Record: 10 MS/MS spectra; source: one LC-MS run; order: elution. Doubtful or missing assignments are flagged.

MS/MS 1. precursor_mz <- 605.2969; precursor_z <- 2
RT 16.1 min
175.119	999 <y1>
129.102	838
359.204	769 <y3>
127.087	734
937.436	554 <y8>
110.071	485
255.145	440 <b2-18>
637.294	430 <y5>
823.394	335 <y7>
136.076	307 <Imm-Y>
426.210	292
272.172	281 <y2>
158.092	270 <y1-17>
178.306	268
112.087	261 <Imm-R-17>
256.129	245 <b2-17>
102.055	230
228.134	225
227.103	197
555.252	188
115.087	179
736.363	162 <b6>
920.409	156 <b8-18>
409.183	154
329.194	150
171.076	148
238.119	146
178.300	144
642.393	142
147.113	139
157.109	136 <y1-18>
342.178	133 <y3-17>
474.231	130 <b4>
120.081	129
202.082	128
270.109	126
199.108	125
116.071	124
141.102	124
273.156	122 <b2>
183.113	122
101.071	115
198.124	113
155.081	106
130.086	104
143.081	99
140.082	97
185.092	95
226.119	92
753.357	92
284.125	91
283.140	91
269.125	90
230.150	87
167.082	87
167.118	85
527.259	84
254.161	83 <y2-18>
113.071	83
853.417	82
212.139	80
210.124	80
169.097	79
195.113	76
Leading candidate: TK[+43.0058]NSVYDSPR (0.55); else [+43.0058]-TKNSVYDSPR (0.35)

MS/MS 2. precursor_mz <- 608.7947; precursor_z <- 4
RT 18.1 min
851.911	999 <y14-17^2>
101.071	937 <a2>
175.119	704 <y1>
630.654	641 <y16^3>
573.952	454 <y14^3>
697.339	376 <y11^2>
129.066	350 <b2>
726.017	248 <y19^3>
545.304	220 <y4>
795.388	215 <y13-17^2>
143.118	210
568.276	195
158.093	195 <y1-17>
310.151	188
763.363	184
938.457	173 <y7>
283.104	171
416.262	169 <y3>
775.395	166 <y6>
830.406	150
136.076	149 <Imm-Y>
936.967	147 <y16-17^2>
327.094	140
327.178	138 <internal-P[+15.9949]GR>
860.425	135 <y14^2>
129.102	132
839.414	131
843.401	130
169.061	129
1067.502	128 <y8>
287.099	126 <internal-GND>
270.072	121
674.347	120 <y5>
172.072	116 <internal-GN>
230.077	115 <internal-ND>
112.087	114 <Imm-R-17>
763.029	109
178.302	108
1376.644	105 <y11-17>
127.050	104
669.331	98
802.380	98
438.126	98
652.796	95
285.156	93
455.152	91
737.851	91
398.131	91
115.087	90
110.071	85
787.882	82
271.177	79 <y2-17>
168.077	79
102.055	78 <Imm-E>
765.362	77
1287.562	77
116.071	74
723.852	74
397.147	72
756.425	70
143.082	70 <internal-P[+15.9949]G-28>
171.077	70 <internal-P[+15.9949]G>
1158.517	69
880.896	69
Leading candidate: GAQGNDGLP[+15.9949]GRP[+15.9949]GREYTEEQLR (0.70)

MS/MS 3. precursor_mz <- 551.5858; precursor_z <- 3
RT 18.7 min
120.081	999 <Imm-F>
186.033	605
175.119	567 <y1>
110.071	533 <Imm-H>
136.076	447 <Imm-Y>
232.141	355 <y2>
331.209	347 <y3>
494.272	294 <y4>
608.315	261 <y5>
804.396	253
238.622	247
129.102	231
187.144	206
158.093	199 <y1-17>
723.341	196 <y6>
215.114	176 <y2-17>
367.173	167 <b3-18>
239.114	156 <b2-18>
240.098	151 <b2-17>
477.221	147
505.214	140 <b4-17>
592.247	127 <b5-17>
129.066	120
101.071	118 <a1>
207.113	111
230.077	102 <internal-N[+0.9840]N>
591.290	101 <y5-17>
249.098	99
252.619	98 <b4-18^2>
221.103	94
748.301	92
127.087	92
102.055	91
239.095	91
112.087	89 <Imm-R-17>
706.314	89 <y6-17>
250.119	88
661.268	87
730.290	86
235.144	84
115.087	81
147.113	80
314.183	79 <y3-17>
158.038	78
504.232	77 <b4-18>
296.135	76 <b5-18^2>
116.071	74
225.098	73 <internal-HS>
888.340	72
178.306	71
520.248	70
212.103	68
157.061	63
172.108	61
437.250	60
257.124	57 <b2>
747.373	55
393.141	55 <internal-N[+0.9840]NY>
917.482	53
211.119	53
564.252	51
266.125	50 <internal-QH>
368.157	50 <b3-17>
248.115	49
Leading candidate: QQQHSSSFN[+0.9840]NYVGR (0.98)
Error: +1.0 ppm
Cleavages seen: 7 of 13
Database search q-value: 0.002

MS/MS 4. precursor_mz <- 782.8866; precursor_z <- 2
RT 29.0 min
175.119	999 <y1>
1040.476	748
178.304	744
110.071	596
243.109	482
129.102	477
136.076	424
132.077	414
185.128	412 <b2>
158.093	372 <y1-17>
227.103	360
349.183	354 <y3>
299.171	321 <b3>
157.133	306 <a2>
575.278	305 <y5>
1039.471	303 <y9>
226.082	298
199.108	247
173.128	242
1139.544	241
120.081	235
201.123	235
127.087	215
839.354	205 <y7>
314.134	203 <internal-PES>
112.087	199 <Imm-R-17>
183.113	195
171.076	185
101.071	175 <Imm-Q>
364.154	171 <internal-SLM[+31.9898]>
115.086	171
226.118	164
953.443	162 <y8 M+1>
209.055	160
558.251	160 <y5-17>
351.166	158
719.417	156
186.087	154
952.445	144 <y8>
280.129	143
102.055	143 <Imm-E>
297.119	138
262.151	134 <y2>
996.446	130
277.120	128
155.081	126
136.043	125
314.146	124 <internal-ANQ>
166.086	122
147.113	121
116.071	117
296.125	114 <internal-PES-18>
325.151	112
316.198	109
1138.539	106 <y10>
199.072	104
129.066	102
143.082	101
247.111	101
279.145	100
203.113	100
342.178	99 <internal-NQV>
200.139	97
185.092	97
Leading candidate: LANQVSLM[+31.9898]TPESSR (0.90)
Error: +1.5 ppm
Cleavages seen: 10 of 13
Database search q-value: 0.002

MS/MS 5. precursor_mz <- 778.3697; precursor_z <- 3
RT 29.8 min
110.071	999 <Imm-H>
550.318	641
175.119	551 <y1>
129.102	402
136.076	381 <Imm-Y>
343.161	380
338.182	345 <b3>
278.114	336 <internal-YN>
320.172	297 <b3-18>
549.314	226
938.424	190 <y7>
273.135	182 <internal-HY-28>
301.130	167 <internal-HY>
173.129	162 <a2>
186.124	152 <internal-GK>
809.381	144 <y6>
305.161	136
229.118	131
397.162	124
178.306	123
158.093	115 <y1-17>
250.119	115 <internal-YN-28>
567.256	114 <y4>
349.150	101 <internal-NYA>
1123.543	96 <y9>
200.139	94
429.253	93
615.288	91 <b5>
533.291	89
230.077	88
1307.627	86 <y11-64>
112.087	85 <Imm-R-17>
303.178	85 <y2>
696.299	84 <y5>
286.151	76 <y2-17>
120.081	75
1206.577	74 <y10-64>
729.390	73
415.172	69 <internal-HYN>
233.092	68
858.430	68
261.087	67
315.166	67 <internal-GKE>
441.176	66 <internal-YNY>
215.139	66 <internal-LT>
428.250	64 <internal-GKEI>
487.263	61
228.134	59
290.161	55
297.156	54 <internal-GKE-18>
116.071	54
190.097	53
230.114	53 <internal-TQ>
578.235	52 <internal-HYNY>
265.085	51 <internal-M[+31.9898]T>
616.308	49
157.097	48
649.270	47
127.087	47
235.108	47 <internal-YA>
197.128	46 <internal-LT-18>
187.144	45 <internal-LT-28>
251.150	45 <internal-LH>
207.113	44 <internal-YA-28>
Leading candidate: SLHYNYALTM[+15.9949]GKEIEM[+31.9898]TQR (0.85)
Error: +1.9 ppm
Cleavages seen: 9 of 18
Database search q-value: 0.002

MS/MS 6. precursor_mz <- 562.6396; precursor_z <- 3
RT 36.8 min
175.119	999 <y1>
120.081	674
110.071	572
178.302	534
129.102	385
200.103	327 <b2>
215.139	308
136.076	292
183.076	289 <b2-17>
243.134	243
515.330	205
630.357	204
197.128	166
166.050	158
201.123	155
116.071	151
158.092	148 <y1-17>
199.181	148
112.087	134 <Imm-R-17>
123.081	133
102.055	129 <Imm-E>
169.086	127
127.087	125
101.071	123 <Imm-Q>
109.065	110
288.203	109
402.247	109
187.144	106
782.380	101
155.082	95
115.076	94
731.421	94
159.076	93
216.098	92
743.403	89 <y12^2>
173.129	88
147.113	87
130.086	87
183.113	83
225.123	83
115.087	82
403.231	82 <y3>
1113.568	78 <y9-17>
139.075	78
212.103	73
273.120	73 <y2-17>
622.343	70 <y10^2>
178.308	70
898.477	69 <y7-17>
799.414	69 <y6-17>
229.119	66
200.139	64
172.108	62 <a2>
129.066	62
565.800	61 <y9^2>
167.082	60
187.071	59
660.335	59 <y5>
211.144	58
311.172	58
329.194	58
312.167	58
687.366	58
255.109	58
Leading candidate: AQLELSQVRQEIDR at M+1 (0.90)
Cleavages seen: 6 of 13
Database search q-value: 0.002

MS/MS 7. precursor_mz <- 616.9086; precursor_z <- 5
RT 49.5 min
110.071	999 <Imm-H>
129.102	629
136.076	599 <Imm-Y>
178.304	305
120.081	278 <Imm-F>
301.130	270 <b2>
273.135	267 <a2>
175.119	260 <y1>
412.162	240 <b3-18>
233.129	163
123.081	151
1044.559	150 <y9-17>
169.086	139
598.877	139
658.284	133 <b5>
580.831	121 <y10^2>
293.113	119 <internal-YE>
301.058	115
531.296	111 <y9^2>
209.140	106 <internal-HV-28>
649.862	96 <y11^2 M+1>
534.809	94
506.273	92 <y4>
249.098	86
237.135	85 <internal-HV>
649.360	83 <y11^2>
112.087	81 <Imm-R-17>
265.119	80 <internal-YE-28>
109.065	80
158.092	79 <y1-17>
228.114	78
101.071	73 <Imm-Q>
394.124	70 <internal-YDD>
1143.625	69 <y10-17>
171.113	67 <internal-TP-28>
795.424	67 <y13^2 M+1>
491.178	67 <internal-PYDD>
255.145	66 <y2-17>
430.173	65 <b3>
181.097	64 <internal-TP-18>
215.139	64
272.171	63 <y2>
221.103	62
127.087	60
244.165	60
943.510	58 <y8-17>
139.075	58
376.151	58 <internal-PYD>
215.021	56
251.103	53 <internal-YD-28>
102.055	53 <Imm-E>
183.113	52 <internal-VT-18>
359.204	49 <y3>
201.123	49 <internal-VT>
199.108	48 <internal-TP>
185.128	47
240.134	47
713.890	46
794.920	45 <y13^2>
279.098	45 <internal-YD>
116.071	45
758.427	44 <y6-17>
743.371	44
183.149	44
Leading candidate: HYELDLKTPYDDYQHVTGQLRFSPR at M+2 (0.90)
Cleavages seen: 11 of 24
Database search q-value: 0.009

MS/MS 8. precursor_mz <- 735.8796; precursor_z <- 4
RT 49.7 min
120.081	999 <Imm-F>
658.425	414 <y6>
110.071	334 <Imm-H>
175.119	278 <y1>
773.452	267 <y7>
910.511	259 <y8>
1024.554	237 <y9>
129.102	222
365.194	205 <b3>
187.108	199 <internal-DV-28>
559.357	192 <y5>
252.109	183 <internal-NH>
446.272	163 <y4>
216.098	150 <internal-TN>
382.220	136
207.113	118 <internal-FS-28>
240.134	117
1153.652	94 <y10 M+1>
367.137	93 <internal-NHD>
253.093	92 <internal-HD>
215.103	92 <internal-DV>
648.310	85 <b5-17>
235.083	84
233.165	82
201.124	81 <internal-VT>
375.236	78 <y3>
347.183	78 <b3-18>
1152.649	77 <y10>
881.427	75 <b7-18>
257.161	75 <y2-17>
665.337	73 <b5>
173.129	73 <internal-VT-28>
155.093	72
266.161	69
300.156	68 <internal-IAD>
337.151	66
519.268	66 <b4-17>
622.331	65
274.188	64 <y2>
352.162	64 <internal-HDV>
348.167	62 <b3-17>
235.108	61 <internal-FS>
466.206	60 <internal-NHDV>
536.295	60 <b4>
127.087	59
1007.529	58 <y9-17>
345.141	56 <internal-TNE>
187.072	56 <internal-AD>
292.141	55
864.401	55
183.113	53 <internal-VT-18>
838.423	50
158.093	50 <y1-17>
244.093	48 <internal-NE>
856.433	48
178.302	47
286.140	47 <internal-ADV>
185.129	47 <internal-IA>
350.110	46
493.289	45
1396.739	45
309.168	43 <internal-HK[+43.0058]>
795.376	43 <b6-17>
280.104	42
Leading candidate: LNHK[+43.0058]EFSFIADVTNEKNHDVLATVR (0.80)

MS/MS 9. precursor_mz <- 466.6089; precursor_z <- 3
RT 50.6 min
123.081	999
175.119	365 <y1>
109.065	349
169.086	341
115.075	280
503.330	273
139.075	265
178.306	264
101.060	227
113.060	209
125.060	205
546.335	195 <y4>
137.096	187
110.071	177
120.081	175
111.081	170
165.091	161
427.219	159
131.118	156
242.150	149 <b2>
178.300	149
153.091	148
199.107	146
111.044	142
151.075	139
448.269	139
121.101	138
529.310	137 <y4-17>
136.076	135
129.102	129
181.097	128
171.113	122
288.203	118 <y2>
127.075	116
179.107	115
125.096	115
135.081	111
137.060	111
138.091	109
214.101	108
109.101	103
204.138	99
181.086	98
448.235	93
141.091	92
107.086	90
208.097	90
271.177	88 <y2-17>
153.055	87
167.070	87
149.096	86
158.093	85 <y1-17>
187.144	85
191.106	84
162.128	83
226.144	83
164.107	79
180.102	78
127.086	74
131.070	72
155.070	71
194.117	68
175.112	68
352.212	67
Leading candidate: LQPTIDALSK[+43.0058]IR (0.40)

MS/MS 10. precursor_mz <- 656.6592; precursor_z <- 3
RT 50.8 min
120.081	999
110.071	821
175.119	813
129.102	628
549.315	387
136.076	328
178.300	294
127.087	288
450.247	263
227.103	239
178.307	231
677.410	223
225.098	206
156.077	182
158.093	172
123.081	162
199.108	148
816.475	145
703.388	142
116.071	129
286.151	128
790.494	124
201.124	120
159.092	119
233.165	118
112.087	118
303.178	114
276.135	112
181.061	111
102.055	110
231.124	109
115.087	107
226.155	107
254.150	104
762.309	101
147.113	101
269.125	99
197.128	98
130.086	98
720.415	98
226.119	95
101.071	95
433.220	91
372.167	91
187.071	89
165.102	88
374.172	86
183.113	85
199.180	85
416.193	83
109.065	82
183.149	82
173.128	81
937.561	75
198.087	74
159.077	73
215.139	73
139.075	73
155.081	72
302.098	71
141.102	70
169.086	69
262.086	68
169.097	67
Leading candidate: not identified

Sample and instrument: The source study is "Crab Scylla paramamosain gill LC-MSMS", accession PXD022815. The sample originates from Scylla paramamosain. Enzymatic digestion was performed using trypsin. The spectra come from Orbitrap Fusion Lumos, and fragmentation was by HCD.